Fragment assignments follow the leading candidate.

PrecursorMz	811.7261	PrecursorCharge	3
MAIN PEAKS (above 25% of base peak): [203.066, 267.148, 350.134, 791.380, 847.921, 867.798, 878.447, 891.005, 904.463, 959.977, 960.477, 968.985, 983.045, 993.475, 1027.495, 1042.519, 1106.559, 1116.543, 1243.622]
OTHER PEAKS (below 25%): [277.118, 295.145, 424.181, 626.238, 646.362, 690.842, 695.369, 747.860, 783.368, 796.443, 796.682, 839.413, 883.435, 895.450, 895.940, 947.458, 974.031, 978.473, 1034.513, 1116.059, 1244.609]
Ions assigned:
- 878.447: y7
- 993.475: y8 +D
- 1106.559: y9 +L
- 1243.622: y10 +H
- 690.842: y11(2+) +H
- 747.860: y12(2+) +N
- 791.380: y13(2+) +S
- 847.921: y14(2+) +L
- 904.463: y15(2+) +L
- 968.985: y16(2+) +E
- 1042.519: y17(2+) +F
- 1116.059: y18(2+) +F
- 203.066: b2 +SD
- 350.134: b3 +F
- 839.413: y14-NH3(2+)
- 895.450: y15-H2O(2+)
- 959.977: y16-H2O(2+)
- 960.477: y16-NH3(2+)
- 267.148: internal-FF-CO
- 277.118: internal-FE
- 295.145: internal-FF
Peptide matches:
#1 SDFFELLSNHHLDSQSRWSK (high)
Modified residues: none
Formula: C108H157N31O34
Intensity explained: 68%
Backbone bonds with an ion: 12 of 19
Stretches of unproven order: S1-D2, S14-K20

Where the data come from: Taxonomy: Mus musculus. Peptides were produced with trypsin as the protease. Mass spectrometer Q Exactive HF-X, fragmentation HCD.